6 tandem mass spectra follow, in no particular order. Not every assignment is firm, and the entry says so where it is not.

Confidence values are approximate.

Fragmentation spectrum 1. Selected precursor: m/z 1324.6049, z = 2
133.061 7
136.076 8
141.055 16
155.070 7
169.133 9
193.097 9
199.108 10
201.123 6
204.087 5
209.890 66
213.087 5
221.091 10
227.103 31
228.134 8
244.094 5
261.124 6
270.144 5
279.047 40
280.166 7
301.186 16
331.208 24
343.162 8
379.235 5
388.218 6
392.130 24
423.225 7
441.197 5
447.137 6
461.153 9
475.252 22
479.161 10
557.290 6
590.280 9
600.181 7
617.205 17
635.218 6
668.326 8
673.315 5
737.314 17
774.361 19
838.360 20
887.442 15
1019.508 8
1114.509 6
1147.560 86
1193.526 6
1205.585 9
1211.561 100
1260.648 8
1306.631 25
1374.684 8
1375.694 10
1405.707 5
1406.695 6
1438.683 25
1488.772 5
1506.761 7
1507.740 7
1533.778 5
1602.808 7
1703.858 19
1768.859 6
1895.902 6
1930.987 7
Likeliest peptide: C[Methylthio]ELSSSVQTDINLPYLTM[Oxidation]DSSGPK selected as M+1 [confident]
Protein: Stress-70 protein, mitochondrial (HSPA9, P38646); Residues: 317-340; Observed mass: 2647.195 Da (M+1 peak); Residues whose order the peaks leave open: C1-E2, S5-V7, Q8-I11, N12-L13, Y15-L16, G22-K24
Fragment annotation:
y(11): 1211.56
y(11)-CH4SO: 1147.56
b(2): 279.05
y(13): 1438.68
y(12)-H2O: 1306.63
b(3): 392.13
y(5): 475.25
y(8): 838.36
y(8)-CH4SO: 774.36
y(7): 737.31
y(3): 301.19
y(9)-CH4SO: 887.44
b(4): 479.16
y(13)-CH4SO isotope: 1375.69
y(6): 590.28
b(4)-H2O: 461.15
internal DIN: 343.16
y(12)-CH4SO: 1260.65
y(13)-CH4SO: 1374.68
imm(Y): 136.08
y(15)-CH4SO: 1602.81
y(17): 1895.90
y(4): 388.22
y(10): 1114.51
b(6)-H2O: 635.22
y(7)-CH4SO: 673.32
y(14)-H2O: 1533.78

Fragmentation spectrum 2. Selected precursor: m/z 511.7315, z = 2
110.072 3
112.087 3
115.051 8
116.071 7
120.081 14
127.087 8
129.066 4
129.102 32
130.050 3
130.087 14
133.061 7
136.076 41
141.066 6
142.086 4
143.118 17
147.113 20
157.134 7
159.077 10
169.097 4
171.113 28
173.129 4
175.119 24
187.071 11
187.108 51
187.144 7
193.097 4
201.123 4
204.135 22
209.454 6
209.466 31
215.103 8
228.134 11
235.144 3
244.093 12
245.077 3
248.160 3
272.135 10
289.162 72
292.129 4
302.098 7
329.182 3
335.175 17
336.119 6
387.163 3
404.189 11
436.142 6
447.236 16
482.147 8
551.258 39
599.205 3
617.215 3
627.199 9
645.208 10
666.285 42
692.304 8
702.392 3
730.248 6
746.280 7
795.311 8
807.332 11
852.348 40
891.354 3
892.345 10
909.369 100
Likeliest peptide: LGGEDFDNR [confident]
Observed mass: 1021.448 Da; Residues whose order the peaks leave open: none
Fragment annotation:
y(8): 909.37
y(2): 289.16
y(5): 666.29
y(7): 852.35
y(4): 551.26
b(2): 171.11
y(1): 175.12
a(2): 143.12
imm(F): 120.08
internal GGE: 244.09
b(3): 228.13
internal GE: 187.07
y(3): 404.19
y(2)-NH3: 272.14
internal GE-CO: 159.08
y(8)-NH3: 892.35
internal GG: 115.05
internal GED: 302.10
y(3)-NH3: 387.16
y(8)-H2O: 891.35
internal ED: 245.08
imm(R-NH3): 112.09

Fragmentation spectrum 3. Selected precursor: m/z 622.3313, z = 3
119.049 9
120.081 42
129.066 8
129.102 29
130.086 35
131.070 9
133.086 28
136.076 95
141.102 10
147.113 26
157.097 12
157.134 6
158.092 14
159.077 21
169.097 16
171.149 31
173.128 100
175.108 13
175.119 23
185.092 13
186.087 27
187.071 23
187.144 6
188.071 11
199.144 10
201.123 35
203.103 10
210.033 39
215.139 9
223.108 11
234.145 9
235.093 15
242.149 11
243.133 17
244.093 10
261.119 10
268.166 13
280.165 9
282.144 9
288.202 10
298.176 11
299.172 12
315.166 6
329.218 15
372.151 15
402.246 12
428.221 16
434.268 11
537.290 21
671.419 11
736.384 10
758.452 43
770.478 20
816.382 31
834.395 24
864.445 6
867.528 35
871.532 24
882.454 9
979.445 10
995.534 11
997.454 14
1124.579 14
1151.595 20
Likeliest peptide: TVNALEIELQAQH[Oxidation]NLR [leaning]
Observed mass: 1863.972 Da
Fragment annotation:
a(2): 173.13
b(2): 201.12
y(1): 175.12
y(4)-H2O: 537.29
y(9): 1124.58
y(1)-NH3: 158.09
y(3): 402.25
y(8): 995.53
y(2): 288.20
y(7): 882.45
b(3): 315.17

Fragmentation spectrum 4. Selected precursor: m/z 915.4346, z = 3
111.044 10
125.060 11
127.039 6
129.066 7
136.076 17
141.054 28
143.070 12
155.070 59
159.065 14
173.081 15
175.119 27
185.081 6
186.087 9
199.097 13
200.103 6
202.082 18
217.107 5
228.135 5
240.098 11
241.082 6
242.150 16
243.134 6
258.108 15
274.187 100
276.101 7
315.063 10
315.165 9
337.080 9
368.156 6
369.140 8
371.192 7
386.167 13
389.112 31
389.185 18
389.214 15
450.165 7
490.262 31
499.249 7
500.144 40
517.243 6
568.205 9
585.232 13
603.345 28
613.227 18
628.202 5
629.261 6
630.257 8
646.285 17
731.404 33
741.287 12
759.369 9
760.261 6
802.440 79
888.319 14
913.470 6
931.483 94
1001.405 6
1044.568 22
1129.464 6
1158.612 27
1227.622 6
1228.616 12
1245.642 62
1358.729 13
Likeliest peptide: YC[Trioxidation]GQLQM[Oxidation]IQEQISNLEAQITDVR [fairly confident]
Protein: Keratin, type I cytoskeletal 9 (KRT9, P35527); Residues: 405-427; Observed mass: 2743.282 Da; Residues whose order the peaks leave open: Y1-C2, G3-Q4, E10-Q11
Fragment annotation:
y(2): 274.19
y(8): 931.48
y(7): 802.44
y(11): 1245.64
b(4): 500.14
y(6): 731.40
y(4): 490.26
y(5): 603.35
y(1): 175.12
y(10): 1158.61
y(9): 1044.57
internal LQM[Oxidation]: 389.19
b(5): 613.23
internal SN: 202.08
imm(Y): 136.08
internal QL: 242.15
internal QE: 258.11
y(3): 389.21
b(7): 888.32
internal QEQ: 386.17
y(12): 1358.73
a(5): 585.23
y(11)-NH3: 1228.62
b(6): 741.29
internal QE-H2O: 240.10
b(2): 315.06
internal GQ: 186.09
internal C[Trioxidation]GQ: 337.08
internal ISN: 315.17
internal C[Trioxidation]GQL: 450.17
internal IQEQ: 499.25
internal QM[Oxidation]: 276.10
internal IQE: 371.19
internal QEQ-H2O: 368.16
b(8): 1001.41
internal LE: 243.13
internal AQ: 200.10
b(9): 1129.46
internal QLQM[Oxidation]: 517.24
y(8)-H2O: 913.47
y(11)-H2O: 1227.62
internal NL: 228.14

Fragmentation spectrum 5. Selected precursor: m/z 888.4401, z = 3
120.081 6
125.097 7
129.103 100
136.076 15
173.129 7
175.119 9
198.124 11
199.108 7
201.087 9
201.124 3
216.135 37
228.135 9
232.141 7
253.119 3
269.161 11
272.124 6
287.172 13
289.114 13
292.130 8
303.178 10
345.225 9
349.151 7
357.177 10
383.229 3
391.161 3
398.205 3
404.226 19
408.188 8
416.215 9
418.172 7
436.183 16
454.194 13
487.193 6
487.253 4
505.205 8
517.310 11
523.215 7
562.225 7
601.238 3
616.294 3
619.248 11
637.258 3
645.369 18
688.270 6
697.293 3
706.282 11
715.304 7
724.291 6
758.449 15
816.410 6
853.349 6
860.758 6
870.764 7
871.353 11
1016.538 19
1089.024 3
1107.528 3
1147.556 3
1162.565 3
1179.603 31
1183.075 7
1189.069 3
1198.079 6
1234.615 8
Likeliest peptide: SKAEAESLYQSK[Hex]YEELQITAGR [fairly confident]
Protein: Keratin, type II cytoskeletal 1 (KRT1, P04264); Residues: 365-386; Observed mass: 2662.298 Da; Residues whose order the peaks leave open: S1-K2, S7-L8, Y9-Q10, S11-K12
Fragment annotation:
b(2): 216.14
y(10): 1179.60
y(4): 404.23
y(9): 1016.54
y(6): 645.37
imm(Y): 136.08
y(7): 758.45
b(3): 287.17
y(5): 517.31
b(2)-H2O: 198.12
b(3)-H2O: 269.16
y(3): 303.18
internal AE: 201.09
b(4): 416.22
y(1): 175.12
internal YQ: 292.13
y(2): 232.14
internal SL-CO: 173.13
b(2)-NH3: 199.11
b(8): 816.41
internal AEA: 272.12
b(5): 487.25
b(4)-H2O: 398.21
b(10): 1107.53
y(10)-NH3: 1162.57
y(19) 2+: 1189.07
internal SL: 201.12
b(6): 616.29

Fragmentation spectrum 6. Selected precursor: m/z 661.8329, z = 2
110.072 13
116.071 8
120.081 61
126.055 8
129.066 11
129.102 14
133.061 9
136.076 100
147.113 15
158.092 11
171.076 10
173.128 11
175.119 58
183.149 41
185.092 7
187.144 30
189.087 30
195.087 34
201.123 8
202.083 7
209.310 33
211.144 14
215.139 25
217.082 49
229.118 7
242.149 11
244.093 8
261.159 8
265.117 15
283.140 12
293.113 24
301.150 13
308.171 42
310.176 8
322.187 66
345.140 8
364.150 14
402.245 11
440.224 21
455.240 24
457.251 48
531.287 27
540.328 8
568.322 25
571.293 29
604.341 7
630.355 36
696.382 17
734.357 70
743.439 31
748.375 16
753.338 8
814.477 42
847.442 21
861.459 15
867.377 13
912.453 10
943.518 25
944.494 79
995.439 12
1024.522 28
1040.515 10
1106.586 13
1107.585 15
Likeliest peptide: SQ[Deamidated]YEALVEINR [confident]
Protein: Keratin, type I cuticular Ha4 (KRT34, O76011); Residues: 230-240; Observed mass: 1321.651 Da; Residues whose order the peaks leave open: S1-Q2, I9-N10
Fragment annotation:
imm(Y): 136.08
y(1): 175.12
b(2): 217.08
y(7): 814.48
y(5): 630.36
y(6): 743.44
a(2): 189.09
y(4): 531.29
y(8): 943.52
y(9) isotope: 1107.59
internal YEA: 364.15
y(9): 1106.59
y(3): 402.25
y(1)-NH3: 158.09

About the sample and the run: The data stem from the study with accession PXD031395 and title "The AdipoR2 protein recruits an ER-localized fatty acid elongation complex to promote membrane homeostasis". The study's record names Caenorhabditis elegans and Homo sapiens. Peptides were generated by digestion with trypsin. Dissociation method: HCD.